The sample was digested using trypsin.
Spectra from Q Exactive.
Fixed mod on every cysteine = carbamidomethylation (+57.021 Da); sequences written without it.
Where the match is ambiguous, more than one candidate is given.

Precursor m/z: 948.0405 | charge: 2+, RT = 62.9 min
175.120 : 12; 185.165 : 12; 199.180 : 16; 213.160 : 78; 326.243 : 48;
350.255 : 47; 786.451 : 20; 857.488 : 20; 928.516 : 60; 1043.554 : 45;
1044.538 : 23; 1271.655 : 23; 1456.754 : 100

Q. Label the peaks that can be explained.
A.
175.120	y1
185.165	a2
213.160	b2
326.243	b3
786.451	y7
857.488	y8
928.516	y9
1043.554	y10
1271.655	y12
1456.754	y14

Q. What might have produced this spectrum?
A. LVLIGQDLDAAGLEAQLR
Chance of being right: 99%

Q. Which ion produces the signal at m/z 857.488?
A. The ion y8 accounts for m/z 857.488: the last 8 residues (AGLEAQLR), charge 1+.

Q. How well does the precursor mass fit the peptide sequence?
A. With a calculated m/z of 948.0335, the error comes to +7.4 ppm.

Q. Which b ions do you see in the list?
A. b2 and b3.